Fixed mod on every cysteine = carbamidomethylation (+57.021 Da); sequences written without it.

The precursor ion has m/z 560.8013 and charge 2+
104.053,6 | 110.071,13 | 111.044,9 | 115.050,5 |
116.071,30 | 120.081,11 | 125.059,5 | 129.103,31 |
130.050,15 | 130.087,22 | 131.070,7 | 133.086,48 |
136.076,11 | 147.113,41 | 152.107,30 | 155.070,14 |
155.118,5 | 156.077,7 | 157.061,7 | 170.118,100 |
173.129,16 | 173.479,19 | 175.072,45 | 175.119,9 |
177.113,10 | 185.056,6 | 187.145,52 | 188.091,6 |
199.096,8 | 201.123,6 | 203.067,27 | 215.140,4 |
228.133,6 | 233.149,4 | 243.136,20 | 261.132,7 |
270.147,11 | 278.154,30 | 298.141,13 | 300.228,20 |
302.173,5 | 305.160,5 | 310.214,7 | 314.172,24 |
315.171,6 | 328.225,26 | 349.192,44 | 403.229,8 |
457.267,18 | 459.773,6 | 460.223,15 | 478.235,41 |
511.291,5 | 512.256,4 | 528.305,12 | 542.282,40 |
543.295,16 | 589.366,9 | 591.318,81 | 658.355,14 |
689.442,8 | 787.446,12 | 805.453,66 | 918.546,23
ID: DSLK[+86.0368]LEAMK (0.90)
Precursor error: +3.1 ppm
Intensity explained: 52%
Bonds covered: 7 of 8
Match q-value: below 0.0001
Source protein: AP-3 complex subunit beta-2 (Ap3b2, Q9JME5)
Precursor neutral mass: 1119.588 Da
Residues the ladder does not order: D1-S2
Labelled peaks: 147.113 [y1], 278.154 [y2], 349.192 [y3], 478.235 [y4], 591.318 [y5], 805.453 [y6], 403.229 [y6++], 459.773 [y7++], 203.067 [b2], 129.103 [y1-H2O], 130.087 [y1-NH3], 460.223 [y4-H2O], 787.446 [y6-H2O], 185.056 [b2-H2O], 298.141 [b3-H2O], 175.072 [a2], 173.129 [internal SL-CO], 201.123 [internal SL], 215.140 [internal LE-CO], 243.136 [internal LE], 300.228 [internal LK[+86.0368]-CO], 314.172 [internal LEA], 328.225 [internal LK[+86.0368]], 457.267 [internal K[+86.0368]LE], 528.305 [internal K[+86.0368]LEA], 104.053 [imm(M)]

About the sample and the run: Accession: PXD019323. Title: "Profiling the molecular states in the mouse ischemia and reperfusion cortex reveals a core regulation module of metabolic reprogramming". Organism: Mus musculus. The study examines how lactate accumulating during the ischemia stage of ischemic stroke affects brain injury through protein lysine lactylation. Label-free proteome and lactylproteome profiling compared mouse ischemic cortex from sham mice, mice after 6 h ischemia, and mice after 1.5 h ischemia plus 24 h reperfusion, with three replicates per group. Enzyme used for proteolysis: trypsin. Acquisition: HCD on Q Exactive Plus.